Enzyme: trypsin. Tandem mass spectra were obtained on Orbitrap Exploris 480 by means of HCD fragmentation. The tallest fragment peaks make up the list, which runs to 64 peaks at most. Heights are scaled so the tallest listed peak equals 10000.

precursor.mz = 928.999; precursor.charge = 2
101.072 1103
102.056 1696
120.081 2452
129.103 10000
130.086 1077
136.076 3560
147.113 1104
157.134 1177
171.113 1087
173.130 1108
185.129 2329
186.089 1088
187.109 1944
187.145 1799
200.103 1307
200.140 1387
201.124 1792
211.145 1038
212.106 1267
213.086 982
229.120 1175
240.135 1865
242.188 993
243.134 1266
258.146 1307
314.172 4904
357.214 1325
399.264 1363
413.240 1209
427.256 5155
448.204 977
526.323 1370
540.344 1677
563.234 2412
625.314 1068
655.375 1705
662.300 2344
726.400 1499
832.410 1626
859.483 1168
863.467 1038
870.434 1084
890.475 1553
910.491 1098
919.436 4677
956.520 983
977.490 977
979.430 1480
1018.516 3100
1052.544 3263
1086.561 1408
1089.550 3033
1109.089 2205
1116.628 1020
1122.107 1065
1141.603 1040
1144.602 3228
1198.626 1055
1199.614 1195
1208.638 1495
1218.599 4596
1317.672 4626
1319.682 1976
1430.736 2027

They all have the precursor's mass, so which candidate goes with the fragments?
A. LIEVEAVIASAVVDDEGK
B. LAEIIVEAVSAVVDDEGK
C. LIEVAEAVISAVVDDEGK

Answer: B
The number of matched b and y ions is 7 for A, 15 for B and 9 for C.

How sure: confident, 99%
Explained peaks: 102.06: Imm-E, 129.10: y1-H2O+, 130.09: y1-NH3+, 147.11: y1+, 157.13: a2+, 185.13: b2+, 187.11: y2-NH3+, 240.14: int. AVS-H2O, 258.15: int. AVS, 314.17: b3+, 357.21: int. VSAV, 399.26: a4+, 413.24: int. IVEA, 427.26: b4+, 448.20: y4+, 540.34: b5+, 563.23: y5+, 662.30: y6+, 832.41: y8+, 919.44: y9+, 1018.52: y10+, 1089.55: y11+, 1218.60: y12+, 1317.67: y13+, 1430.74: y14+